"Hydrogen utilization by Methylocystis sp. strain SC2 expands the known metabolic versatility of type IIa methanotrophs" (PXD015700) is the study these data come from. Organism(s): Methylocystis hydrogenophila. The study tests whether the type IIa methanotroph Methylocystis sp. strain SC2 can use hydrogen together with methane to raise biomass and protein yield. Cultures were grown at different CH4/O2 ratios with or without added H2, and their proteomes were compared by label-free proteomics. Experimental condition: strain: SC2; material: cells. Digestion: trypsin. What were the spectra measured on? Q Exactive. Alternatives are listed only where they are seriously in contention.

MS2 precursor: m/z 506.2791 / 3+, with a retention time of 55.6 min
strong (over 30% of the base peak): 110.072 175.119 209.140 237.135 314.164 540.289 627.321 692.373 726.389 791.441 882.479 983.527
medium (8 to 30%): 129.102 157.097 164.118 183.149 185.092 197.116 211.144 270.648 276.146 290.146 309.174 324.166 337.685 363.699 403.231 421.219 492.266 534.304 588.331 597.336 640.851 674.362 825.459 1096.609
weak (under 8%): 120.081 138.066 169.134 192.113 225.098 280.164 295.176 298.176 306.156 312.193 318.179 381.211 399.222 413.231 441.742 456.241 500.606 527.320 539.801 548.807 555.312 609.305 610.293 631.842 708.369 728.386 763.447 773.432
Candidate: HVSPLTGVVSHLDR
Conf.: 99%
Explained intensity: 92%
Bonds covered: 12 of 13
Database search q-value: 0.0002
Observed mass: 1515.815 Da
Stretches of unproven order: H1-V2
Peak assignments:
immonium H 110.072
GV-CO internal 129.102
GV internal 157.097
y1 175.119
PL-CO internal 183.149
SP internal 185.092
a2 209.140
PL internal 211.144
SH internal 225.098
b2 237.135
y4^2 270.648
SPL-H2O internal 280.164
y2 290.146
SPL internal 298.176
b3-H2O 306.156
b6-H2O^2 309.174
PLT internal 312.193
y5^2 314.164
b6^2 318.179
b3 324.166
b7-H2O^2 337.685
y6^2 363.699
SPLT internal 399.222
y3 403.231
y7^2 413.231
b4 421.219
y8^2 441.742
y9^2 492.266
precursor-NH3^3 500.606
b5 534.304
y10-H2O^2 539.801
y4 540.289
y10^2 548.807
y11-H2O^2 588.331
y11^2 597.336
y5-H2O 609.305
y5-NH3 610.293
y5 627.321
y12-H2O^2 631.842
y12^2 640.851
b7-H2O 674.362
b7 692.373
y6 726.389
a8 763.447
b8-H2O 773.432
b8 791.441
y7 825.459
y8 882.479
y9 983.527
y10 1096.609